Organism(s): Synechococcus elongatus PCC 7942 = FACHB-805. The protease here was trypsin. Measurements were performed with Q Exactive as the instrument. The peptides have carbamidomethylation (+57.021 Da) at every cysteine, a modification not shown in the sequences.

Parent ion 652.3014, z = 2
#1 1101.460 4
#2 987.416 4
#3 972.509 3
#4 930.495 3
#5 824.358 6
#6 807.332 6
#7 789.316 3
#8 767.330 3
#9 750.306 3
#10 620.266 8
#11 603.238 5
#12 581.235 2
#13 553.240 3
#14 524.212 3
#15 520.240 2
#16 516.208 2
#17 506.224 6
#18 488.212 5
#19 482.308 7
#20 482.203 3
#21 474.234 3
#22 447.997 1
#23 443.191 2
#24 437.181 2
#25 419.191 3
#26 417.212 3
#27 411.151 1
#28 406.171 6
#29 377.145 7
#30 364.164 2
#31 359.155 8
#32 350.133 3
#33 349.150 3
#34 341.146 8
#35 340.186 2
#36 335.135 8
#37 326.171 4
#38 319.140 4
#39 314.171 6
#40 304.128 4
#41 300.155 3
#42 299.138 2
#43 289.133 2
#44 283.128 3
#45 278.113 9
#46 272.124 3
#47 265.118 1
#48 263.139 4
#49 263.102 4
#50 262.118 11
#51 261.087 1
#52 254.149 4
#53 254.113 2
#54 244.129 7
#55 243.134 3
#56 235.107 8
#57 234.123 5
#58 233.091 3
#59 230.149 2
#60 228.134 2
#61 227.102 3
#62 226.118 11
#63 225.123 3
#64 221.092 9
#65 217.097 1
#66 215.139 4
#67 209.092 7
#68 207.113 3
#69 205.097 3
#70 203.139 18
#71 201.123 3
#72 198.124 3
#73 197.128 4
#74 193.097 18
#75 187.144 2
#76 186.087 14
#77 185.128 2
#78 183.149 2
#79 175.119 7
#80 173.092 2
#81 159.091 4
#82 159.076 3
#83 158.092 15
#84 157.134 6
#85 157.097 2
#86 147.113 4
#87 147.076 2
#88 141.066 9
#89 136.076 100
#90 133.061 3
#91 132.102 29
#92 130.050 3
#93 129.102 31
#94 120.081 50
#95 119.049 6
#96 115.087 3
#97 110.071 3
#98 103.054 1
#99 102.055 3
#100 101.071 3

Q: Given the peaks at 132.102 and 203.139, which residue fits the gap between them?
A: A difference of 71.037 is observed; it matches alanine (A), residue mass 71.037.

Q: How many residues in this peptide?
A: Number of residues: 11.

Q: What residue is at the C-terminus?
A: L/I, that is, leucine or isoleucine.

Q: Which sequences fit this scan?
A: DKDFNFGYNAL 99%

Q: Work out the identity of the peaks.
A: y1 (132.102), y2 (203.139), b2 (244.129), b3 (359.155), b4 (506.224), b5 (620.266), b6 (767.330), b7 (824.358), b8 (987.416), b9 (1101.460), y2-18 (185.128), y3-17 (300.155), y5-17 (520.240), b2-18 (226.118), b2-17 (227.102), b3-18 (341.146), b4-18 (488.212), b5-17 (603.238), b6-17 (750.306), b7-17 (807.332), internal NA-28 (158.092), internal NA (186.087), internal GY-28 (193.097), internal FG (205.097), internal GY (221.092), internal FN-28 (234.123), internal DF-28 (235.107), internal FN (262.118), internal DF (263.102), internal YN (278.113), internal NFG (319.140), internal GYN (335.135), internal YNA (349.150), internal DFN (377.145), internal GYNA (406.171), internal NFGY (482.203), internal DFNF (524.212), F immonium (120.081), Y immonium (136.076)

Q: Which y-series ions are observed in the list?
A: y1 and y2.